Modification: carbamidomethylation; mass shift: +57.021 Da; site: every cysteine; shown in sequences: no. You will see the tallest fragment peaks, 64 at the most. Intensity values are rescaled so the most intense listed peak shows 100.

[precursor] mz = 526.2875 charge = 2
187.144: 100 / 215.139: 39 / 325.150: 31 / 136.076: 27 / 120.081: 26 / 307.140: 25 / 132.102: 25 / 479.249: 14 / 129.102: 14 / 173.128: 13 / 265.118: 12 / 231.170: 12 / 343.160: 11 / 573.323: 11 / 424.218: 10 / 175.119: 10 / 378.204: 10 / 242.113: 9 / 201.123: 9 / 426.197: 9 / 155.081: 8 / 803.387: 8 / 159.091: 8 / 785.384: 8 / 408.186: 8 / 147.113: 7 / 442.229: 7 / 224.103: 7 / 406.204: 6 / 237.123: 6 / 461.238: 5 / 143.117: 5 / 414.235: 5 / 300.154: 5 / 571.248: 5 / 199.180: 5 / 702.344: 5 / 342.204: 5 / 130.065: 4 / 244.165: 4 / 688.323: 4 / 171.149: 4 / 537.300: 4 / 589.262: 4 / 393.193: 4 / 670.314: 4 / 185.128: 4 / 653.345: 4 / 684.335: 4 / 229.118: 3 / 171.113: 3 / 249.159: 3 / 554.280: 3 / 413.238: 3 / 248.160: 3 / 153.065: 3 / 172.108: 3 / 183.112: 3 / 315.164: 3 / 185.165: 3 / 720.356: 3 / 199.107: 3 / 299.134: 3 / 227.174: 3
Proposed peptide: TIYTPGSTVL, 0.99
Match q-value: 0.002
Neutral mass: 1050.560 Da
Assigned peaks:
187.144	a2
215.139	b2
136.076	Y immonium
132.102	y1
479.249	b4
173.128	internal-TV-CO
265.118	internal-YT
231.170	y2
343.160	internal-TPGS
573.323	y6
378.204	b3
242.113	internal-PGS
201.123	internal-TV
155.081	internal-PG
803.387	b8-H2O
442.229	internal-PGSTV
224.103	internal-PGS-H2O
237.123	internal-YT-CO
461.238	b4-H2O
702.344	b7-H2O
171.113	internal-TP-CO
183.112	internal-TV-H2O
720.356	b7
199.107	internal-TP

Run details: The analysed material came from Homo sapiens. Experimental condition: material: serum; clinical group: HLA-conferred type 1 diabetes risk; time: time of delivery. Peptides were produced with trypsin as the protease. Measured on Q Exactive HF (HCD).